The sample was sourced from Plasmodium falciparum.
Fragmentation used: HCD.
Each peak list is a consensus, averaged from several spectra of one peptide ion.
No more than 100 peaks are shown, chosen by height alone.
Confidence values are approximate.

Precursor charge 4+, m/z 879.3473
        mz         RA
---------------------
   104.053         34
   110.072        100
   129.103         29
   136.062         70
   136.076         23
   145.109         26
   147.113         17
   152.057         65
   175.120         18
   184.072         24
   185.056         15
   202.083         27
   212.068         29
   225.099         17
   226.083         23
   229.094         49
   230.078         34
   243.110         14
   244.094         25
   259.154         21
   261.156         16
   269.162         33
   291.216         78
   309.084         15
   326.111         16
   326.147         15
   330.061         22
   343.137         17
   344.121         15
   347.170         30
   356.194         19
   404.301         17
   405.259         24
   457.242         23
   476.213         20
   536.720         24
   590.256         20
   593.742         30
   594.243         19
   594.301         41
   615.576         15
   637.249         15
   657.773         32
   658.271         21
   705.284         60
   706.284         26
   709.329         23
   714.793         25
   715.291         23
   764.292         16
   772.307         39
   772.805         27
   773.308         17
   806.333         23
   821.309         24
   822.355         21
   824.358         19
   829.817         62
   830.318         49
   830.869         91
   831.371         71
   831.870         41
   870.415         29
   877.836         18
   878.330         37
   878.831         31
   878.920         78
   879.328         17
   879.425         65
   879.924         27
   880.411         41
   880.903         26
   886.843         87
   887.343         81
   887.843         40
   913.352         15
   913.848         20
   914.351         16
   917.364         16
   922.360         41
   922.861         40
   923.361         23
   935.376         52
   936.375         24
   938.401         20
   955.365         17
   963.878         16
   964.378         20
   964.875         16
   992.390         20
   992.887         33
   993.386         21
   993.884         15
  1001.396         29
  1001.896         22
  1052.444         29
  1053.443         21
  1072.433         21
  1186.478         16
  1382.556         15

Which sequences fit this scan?
[+144.1021]-SDENDTEHNQNDDNATGMSNENNDDHTSHL 0.99

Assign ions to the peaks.
110.072	H immonium
886.843	b14^2
887.343	b14^2 iso1
829.817	b13^2
705.284	b5
935.376	b7
830.318	b13^2 iso1
229.094	int. NN
922.360	b15^2
594.301	y5
887.843	b14^2 iso2
922.861	b15^2 iso1
772.307	b12^2
230.078	int. ND
104.053	M immonium
992.887	b17-NH3^2
269.162	y2
657.773	b10^2
347.170	b2
593.742	b9^2
1001.396	b17^2
1052.444	y9
202.083	int. SN
772.805	b12^2 iso1
145.109	intact tag
706.284	b5 iso1
244.094	int. EN
714.793	b11^2
936.375	b7 iso1
821.309	b13-NH3^2
184.072	int. SN-H2O
536.720	b8^2
806.333	b6
457.242	y4
715.291	b11^2 iso1
923.361	b15^2 iso2
709.329	y6
226.083	int. EN-H2O
1001.896	b17^2 iso1
1053.443	y9 iso1
993.386	b17-NH3^2 iso1
1072.433	b8
658.271	b10^2 iso1
938.401	y8
992.390	b17-H2O^2
476.213	b3
913.848	b15-NH3^2
590.256	b4
964.378	b16-H2O^2 iso1
594.243	b9^2 iso1
824.358	y7
356.194	y3
225.099	int. SH
773.308	b12^2 iso2
963.878	b16-H2O^2
917.364	b7-H2O
914.351	b15-NH3^2 iso1
1186.478	b9
964.875	b16-H2O^2 iso2
1382.556	y12
913.352	b15-H2O^2
993.884	b17-NH3^2 iso2
344.121	int. NND
326.147	int. HTS
243.110	int. NQ

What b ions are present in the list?
b2, b3, b4, b5, b6, b7, b8, b9, b10, b11, b12, b13, b14, b15 and b17.

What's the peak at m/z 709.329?
The peak at m/z 709.329 is assigned to y6, which represents the last 6 residues (DHTSHL), charge 1+.

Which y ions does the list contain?
y2, y3, y4, y5, y6, y7, y8, y9 and y12.